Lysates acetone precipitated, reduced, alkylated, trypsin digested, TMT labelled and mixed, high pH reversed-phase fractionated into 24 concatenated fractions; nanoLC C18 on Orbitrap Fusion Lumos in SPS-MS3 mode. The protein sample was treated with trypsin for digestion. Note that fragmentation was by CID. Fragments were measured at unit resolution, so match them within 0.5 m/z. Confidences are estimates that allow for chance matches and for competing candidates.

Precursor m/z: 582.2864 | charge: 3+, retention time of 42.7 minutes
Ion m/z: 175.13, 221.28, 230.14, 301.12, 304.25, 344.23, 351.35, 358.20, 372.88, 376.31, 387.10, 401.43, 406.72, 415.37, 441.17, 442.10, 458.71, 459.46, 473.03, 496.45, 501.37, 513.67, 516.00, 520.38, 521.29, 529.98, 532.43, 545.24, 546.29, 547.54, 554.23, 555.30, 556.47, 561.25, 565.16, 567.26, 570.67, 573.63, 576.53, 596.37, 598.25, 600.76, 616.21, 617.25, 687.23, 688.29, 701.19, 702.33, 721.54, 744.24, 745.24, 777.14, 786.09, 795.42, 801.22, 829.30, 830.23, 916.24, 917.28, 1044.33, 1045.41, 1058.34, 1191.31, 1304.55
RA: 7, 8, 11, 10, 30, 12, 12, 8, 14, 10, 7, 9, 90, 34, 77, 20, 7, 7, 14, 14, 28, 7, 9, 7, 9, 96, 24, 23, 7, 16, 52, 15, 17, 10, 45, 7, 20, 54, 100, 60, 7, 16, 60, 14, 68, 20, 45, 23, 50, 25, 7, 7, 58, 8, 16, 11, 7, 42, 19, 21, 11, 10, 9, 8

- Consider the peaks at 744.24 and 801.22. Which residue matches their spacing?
  Between the peaks lies a gap of 56.98, matching glycine (G), for which the residue mass is 57.02.

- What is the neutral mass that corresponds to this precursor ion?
  Computed: 1743.837 Da. Method: (m/z − 1.00728) × 3.

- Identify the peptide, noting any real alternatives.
  (tmt)-GEEAAGGDQFIHER - 99%

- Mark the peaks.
  175.13 is y1; 221.28 is y3++; 344.23 is b5++; 351.35 is y5++; 415.37 is y6++; 441.17 is y3; 442.10 is y3 isotope; 458.71 is b8++; 473.03 is y7++; 501.37 is y8++; 513.67 is b9-H2O++; 529.98 is y9++; 545.24 is b3; 546.29 is b3 isotope; 554.23 is y4; 555.30 is y4 isotope; 565.16 is y10++; 576.53 is prec-H2O+++; 596.37 is b10++; 598.25 is b4-H2O; 600.76 is y11++; 616.21 is b4; 617.25 is b4 isotope; 687.23 is b5; 688.29 is b5 isotope; 701.19 is y5; 702.33 is y5 isotope; 721.54 is b12++; 744.24 is b6; 745.24 is b6 isotope; 786.09 is b13++; 801.22 is b7; 829.30 is y6; 830.23 is y6 isotope; 916.24 is b8; 917.28 is b8 isotope; 1044.33 is b9; 1045.41 is b9 isotope; 1058.34 is y9; 1191.31 is b10; 1304.55 is b11

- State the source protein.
  5-hydroxymethyl-dUMP N-hydrolase (Dnph1, Q80VJ3), residues 55 to 68.

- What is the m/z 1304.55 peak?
  m/z 1304.55 = b11; the first 11 residues (GEEAAGGDQFI), charge 1+.